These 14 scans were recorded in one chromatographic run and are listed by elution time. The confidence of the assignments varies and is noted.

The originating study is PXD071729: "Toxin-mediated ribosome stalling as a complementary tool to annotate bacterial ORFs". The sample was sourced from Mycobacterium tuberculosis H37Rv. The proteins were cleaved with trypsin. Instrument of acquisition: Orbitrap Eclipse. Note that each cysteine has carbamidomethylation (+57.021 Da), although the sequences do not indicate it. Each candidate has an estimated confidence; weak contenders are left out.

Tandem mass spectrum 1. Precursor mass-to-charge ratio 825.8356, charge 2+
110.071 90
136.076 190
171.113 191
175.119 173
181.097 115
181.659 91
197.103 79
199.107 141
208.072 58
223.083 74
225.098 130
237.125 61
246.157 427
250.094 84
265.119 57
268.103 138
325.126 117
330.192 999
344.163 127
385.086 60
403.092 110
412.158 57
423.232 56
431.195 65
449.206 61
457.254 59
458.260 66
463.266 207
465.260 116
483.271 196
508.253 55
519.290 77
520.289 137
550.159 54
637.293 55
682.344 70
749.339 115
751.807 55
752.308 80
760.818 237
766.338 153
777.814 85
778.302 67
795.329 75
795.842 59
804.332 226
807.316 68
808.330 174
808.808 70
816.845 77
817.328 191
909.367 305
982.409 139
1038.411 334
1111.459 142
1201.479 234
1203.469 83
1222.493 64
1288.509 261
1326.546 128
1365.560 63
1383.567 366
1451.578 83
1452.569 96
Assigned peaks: y8 1038.41; y7 909.37; y10 1288.51; y9 1201.48; a2 171.11; Imm-Y 136.08; y1 175.12; b2 199.11; b3-H2O 344.16; b2-H2O 181.10; y6 749.34; y11 isotope 1452.57; y11 1451.58; b4-H2O 431.20; b4 449.21
Best hit: PTYSYECTQCANR picked at isotope +1
Match confidence: 0.90
Calculated mass: 1648.6610 Da

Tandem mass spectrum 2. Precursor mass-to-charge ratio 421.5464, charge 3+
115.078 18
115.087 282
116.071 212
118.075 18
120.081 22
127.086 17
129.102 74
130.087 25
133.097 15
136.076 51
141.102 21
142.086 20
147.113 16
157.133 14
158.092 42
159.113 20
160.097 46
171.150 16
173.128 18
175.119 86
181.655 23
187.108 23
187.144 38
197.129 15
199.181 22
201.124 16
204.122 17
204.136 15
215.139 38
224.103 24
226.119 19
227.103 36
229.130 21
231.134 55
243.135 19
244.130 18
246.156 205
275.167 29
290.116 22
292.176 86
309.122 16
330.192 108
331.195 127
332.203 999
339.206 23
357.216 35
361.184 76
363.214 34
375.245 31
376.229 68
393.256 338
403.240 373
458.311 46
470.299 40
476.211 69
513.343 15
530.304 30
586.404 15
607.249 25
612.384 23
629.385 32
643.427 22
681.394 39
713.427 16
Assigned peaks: y2 246.16; y1 175.12; y3 361.18; y4 476.21; y1-NH3 158.09; b4 470.30; b2-NH3 227.10; b3 357.22; y5 607.25; b3-H2O 339.21; y2-NH3 229.13; b2-H2O 226.12; b2 244.13
Best hit: DKLLANMDDAR picked at isotope +1
Match confidence: 0.99
Calculated mass: 1260.6132 Da

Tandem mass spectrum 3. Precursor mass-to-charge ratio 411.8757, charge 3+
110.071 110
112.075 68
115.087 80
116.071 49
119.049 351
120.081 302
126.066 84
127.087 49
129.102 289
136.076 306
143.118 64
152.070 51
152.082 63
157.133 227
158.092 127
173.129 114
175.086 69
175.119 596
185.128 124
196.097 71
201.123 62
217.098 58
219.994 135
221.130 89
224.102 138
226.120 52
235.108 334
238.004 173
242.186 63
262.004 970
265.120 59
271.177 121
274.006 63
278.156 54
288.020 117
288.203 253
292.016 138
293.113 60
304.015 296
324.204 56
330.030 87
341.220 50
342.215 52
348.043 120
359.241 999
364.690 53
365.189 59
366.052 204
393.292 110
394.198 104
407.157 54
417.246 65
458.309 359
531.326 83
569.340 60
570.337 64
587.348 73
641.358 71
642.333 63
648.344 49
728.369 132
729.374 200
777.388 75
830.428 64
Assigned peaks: y1 175.12; a2 235.11; Imm-F 120.08; y2 288.20; y6 isotope 729.37; y6 728.37; y1-NH3 158.09; y2-NH3 271.18; Imm-H 110.07; y3 417.25; y6++ isotope 365.19; y6++ 364.69
Best hit: DFAAVSSHELR picked at isotope +2
Match confidence: 0.65

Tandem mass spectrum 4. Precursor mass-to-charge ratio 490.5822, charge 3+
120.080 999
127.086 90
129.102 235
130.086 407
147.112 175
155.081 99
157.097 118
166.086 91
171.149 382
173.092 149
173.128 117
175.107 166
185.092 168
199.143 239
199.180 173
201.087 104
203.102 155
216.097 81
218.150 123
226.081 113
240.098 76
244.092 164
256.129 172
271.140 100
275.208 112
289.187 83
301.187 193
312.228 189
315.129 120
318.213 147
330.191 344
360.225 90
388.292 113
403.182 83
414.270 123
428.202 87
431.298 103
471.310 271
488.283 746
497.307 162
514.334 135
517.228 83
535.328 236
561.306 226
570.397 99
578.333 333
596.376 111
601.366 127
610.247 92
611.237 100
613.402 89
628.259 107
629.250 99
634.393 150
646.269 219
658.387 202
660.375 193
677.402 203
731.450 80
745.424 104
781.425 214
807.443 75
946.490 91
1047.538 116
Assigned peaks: Imm-F 120.08; y1-NH3 130.09; y4 578.33; y1-H2O 129.10; y4-NH3 561.31; b6 646.27; y5 677.40; y2-NH3 301.19; y5-NH3 660.38; y1 147.11; b3-H2O 256.13; b2-H2O 185.09; a2 175.11; b2 203.10; y2 318.21; y4-CH4SO 514.33; y3-NH3 414.27; int. AEN 315.13; b6-H2O 628.26; y3 431.30; y5-CH4SO 613.40; b4 403.18; b5 517.23; y6-NH3 807.44
Best hit: TTAENEFVM[Oxidation]LK[Carbamyl]K
Match confidence: 0.90
Calculated mass: 1468.7232 Da

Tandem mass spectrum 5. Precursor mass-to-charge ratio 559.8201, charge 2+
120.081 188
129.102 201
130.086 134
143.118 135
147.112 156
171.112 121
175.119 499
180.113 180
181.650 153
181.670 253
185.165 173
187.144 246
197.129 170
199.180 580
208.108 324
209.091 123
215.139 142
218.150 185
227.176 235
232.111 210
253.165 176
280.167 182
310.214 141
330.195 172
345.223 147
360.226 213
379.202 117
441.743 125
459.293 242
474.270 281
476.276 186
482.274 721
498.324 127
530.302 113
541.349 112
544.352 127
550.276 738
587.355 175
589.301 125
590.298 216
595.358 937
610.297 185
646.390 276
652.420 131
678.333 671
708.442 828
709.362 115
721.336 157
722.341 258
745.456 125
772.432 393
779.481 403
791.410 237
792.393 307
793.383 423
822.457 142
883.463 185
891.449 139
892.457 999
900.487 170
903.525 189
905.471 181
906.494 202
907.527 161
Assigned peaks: y7 892.46; y5 678.33; a2 199.18; y1 175.12; y6 791.41; b2 227.18; b3-H2O 310.21; b5 498.32
Best hit: LLTLGW[Trp->Kynurenin]QQR
Match confidence: 0.85
Calculated mass: 1117.6244 Da

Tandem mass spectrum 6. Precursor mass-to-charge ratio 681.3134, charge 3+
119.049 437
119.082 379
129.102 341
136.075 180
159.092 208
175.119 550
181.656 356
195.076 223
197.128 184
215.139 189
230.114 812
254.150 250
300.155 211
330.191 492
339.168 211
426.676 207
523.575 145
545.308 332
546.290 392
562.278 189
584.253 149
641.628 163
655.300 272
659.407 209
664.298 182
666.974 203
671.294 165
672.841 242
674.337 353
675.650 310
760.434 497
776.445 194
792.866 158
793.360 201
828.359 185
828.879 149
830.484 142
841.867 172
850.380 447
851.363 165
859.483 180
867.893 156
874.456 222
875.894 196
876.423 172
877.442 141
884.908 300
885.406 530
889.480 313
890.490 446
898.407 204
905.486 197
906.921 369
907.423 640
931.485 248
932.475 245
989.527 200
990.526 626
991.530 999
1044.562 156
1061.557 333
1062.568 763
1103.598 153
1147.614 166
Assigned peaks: b2 230.11; y16++ isotope 907.42; y1 175.12; y15++ 850.38; y4 546.29; y16++ 906.92; y5 674.34; precursor-NH3+++ 675.65; y8 931.49; y7 874.46; Imm-W 159.09; y16-NH3++ 898.41; y14++ isotope 793.36; y15-NH3++ 841.87; y14++ 792.87
Best hit: TQIDQVESTAGSLQGQWR plus a calcium ion in place of two protons (+37.947 Da), site not determined
Match confidence: 0.40

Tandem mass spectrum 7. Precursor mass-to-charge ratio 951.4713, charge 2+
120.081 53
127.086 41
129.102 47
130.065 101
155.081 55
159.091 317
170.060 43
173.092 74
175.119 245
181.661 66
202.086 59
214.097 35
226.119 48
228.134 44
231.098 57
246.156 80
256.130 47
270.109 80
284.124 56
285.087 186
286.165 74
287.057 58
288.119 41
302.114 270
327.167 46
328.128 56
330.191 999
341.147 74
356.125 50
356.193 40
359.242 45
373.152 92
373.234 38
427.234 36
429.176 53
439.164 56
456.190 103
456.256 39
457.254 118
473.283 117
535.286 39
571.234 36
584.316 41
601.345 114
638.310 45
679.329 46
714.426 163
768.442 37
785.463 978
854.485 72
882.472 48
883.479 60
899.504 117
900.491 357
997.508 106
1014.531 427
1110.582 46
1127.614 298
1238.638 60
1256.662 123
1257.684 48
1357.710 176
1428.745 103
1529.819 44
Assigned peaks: y7 785.46; y9 1014.53; y8 900.49; Imm-W 159.09; y10 1127.61; b2 302.11; y1 175.12; y12 1357.71; y6 714.43; y11 1256.66; y4 473.28; y5 601.35; y9-NH3 997.51; y13 1428.75; b4-H2O 456.19; b3 373.15; int. DAT-H2O 270.11; y2 246.16; int. AT 173.09; y11-H2O 1238.64; int. TE 231.10; int. AT-H2O 155.08; y10-NH3 1110.58; y3 359.24; int. LN 228.13; int. DAT 288.12; y5-NH3 584.32; int. LQN 356.19; y4-NH3 456.26; y7-NH3 768.44
Best hit: WDATATELNN[Deamidated]ALQNLAR
Match confidence: 0.90
Not ruled out: WDATATELN[Deamidated]NALQNLAR - 0.05
Localization is not certain.
Calculated mass: 1900.9279 Da

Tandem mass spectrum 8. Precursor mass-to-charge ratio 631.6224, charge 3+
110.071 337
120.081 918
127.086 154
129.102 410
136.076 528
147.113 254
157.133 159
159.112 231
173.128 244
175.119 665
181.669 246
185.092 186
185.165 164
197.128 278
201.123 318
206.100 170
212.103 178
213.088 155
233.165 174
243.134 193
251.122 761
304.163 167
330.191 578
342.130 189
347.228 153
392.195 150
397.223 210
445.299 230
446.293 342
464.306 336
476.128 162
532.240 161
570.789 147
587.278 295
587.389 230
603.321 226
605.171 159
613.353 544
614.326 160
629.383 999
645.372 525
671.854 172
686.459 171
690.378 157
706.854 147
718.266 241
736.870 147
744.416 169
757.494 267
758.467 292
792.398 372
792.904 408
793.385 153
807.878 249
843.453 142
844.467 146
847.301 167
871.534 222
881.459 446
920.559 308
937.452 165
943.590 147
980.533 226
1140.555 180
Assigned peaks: y5 629.38; Imm-F 120.08; a2 251.12; y1 175.12; y7 881.46; Imm-H 110.07; y8 980.53; y9 1140.56; y6 744.42; y9++ 570.79
Best hit: MFSDDGVCVHDPLIMR picked at isotope +1
Match confidence: 0.90
Calculated mass: 1890.8427 Da

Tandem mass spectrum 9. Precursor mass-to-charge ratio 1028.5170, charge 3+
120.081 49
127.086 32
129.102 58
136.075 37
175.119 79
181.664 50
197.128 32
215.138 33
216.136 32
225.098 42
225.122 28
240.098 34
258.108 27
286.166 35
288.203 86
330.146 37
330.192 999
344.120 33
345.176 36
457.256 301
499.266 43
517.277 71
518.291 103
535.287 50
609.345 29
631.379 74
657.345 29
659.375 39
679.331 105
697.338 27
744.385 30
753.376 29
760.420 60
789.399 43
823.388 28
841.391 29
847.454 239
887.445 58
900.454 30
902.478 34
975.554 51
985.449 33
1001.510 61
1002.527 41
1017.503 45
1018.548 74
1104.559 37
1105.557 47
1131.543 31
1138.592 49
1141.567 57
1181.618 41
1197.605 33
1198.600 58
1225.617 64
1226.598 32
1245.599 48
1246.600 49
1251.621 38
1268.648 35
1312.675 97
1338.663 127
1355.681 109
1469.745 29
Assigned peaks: y7 847.45; y11-NH3 1338.66; y11 1355.68; y4 518.29; y2 288.20; y1 175.12; y8 1018.55; y5 631.38; y8-NH3 1001.51; y6 760.42; b11 isotope 1246.60; b11 1245.60; b9 1017.50; b7 789.40; y9 1181.62; y10-NH3 1251.62; Imm-Y 136.08; b3 345.18; y10 1268.65; b8 902.48; int. DNN 344.12; b2 216.14; b10 1131.54
Best hit: SKELTTEIDNNIEQISSYK[Carbamyl]SEITELR
Match confidence: 0.90
Calculated mass: 3082.5306 Da

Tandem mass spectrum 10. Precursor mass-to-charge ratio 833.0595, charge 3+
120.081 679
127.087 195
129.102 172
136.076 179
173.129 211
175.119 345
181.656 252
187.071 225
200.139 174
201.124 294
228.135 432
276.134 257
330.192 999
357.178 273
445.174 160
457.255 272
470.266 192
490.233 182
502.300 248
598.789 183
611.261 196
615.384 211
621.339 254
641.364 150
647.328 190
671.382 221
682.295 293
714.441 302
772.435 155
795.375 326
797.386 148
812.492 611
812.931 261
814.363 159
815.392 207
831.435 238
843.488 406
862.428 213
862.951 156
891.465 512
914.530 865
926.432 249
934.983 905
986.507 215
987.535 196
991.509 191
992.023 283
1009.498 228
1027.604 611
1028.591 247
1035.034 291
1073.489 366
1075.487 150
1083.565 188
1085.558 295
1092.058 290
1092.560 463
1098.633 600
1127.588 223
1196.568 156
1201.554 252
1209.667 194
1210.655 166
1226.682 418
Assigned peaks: Imm-F 120.08; y9 1073.49; y7 795.38; y6 682.30; b2 276.13; y10 1201.55; y8 926.43; y18-NH3++ 1009.50; y8-CH4SO 862.43; y14-NH3++ 815.39; y5 611.26; y1-H2O 129.10; b4-NH3 445.17; b11 1196.57
Best hit: QFGESISTFQAVQFMLADM[Oxidation]AMK picked at isotope +1
Match confidence: 0.55
Not ruled out: QFGESISTFQAVQFMLADMAM[Oxidation]K picked at isotope +1 - 0.30
Localization is not certain.

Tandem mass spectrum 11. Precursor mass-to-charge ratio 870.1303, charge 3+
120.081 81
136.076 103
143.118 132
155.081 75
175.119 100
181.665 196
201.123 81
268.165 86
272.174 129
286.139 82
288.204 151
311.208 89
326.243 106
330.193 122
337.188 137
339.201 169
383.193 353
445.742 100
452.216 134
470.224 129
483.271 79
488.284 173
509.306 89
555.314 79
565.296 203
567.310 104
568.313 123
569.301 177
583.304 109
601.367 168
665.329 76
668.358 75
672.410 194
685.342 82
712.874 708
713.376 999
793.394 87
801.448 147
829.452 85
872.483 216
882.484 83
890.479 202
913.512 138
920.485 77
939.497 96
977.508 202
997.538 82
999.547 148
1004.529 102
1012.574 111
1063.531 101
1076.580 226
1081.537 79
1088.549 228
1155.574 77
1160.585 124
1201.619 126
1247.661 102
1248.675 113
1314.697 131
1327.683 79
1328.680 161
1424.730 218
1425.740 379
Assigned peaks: y10 1076.58; y8 890.48; y9 977.51; y2 288.20; y9-CH4SO 913.51; a2 143.12; y22-H2O++ 1160.59; y10-CH4SO 1012.57; Imm-Y 136.08; y24++ 1247.66; y8++ 445.74; y1 175.12
Best hit: IGVTAQDLTAYLDGIVSPSASLM[Oxidation]IR picked at isotope +1
Match confidence: 0.90
Calculated mass: 2606.3626 Da

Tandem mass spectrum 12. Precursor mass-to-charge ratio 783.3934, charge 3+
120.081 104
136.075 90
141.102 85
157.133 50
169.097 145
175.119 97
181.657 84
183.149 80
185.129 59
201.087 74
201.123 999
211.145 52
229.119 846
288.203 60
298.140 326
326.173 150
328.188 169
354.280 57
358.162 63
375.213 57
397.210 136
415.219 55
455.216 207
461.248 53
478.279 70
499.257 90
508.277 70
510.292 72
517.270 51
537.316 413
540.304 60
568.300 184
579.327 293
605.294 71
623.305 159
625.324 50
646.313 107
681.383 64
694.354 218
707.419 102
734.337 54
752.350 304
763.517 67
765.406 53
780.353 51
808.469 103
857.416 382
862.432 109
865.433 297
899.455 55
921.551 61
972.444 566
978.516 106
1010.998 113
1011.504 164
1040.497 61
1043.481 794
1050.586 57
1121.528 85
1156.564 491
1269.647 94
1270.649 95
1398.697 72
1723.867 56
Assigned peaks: a2 201.12; b2 229.12; y8 1043.48; y7 972.44; y9 1156.56; y6 857.42; int. PAE 298.14; y4 579.33; y5 694.35; int. EPLD 455.22; int. PLDEI 568.30; b3 328.19; y17++ isotope 1011.50; int. PAEPLD 623.31; int. PLD 326.17; int. PA 169.10; int. VPAE 397.21; y17++ 1011.00; y14++ 862.43; y1 175.12; y10 isotope 1270.65; y10 1269.65; Imm-Y 136.08; int. PA-CO 141.10; int. PL-CO 183.15; int. AE 201.09; y11 1398.70; int. PAEPL 508.28; y3 478.28; int. PLDEIL 681.38; int. LDE 358.16; y2 288.20; int. LA 185.13; y14 1723.87; y3-NH3 461.25; int. PL 211.15; int. LA-CO 157.13; b6 625.32
Best hit: DLVPAEPLDEILADYDTW[Trp->Kynurenin]LR
Match confidence: 0.90
Calculated mass: 2347.1584 Da

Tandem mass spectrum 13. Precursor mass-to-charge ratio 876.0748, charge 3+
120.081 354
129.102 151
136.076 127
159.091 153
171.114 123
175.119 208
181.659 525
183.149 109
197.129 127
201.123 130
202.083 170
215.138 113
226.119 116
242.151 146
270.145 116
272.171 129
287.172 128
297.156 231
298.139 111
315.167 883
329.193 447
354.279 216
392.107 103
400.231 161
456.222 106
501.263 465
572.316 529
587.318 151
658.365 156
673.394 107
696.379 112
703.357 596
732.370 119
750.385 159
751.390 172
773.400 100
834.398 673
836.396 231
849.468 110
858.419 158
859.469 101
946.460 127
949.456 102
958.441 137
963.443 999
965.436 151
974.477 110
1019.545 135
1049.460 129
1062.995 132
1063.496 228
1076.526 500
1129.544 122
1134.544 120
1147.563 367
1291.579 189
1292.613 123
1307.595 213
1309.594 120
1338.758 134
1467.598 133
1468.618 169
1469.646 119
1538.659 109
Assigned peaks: y9 963.44; b3 315.17; y8 834.40; y7 703.36; y6 572.32; y10 1076.53; y3 329.19; y11 1147.56; Imm-F 120.08; b3-H2O 297.16; y20++ isotope 1063.50; y12 1307.60; y1 175.12; b2 202.08; y4 400.23; Imm-W 159.09; int. PATFGL 587.32; int. GLA 242.15; y20++ 1063.00; int. SL 201.12; y2 272.17; a3 287.17; int. GL 171.11; y11-H2O 1129.54; int. AGP 226.12; int. PAT 270.15; b3-NH3 298.14; b9 974.48; y14 1538.66; int. WPAT 456.22; int. ACC 392.11
Best hit: NSLWPATFGLACCAIEMMATAGPR picked at isotope +1
Match confidence: 0.99
Calculated mass: 2624.2008 Da

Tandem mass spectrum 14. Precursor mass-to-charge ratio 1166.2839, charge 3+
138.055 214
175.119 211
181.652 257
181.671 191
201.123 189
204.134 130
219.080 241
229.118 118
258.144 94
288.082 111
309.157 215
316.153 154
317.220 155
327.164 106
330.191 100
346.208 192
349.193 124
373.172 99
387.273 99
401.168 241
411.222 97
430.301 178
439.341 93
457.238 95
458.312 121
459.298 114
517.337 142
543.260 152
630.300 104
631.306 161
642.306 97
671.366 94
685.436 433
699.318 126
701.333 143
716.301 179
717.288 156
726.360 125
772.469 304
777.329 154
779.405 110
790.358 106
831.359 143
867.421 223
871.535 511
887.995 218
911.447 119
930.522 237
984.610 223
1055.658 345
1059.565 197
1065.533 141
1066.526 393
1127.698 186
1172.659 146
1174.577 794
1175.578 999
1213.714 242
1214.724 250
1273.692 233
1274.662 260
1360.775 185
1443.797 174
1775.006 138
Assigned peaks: y9 871.54; y7 685.44; y11 1055.66; y8 772.47; y13 isotope 1214.72; y13 1213.71; b4 401.17; y10 984.61; y1 175.12; y14 1360.78; b7 699.32; y4 458.31; b3 288.08; int. PAGT 327.16; y3 387.27; a4 373.17
Best hit: DDGLINAIDGPDNSLLVPAGTSFSAAIVSGVAALVR picked at isotope +1
Match confidence: 0.90
Calculated mass: 3494.8257 Da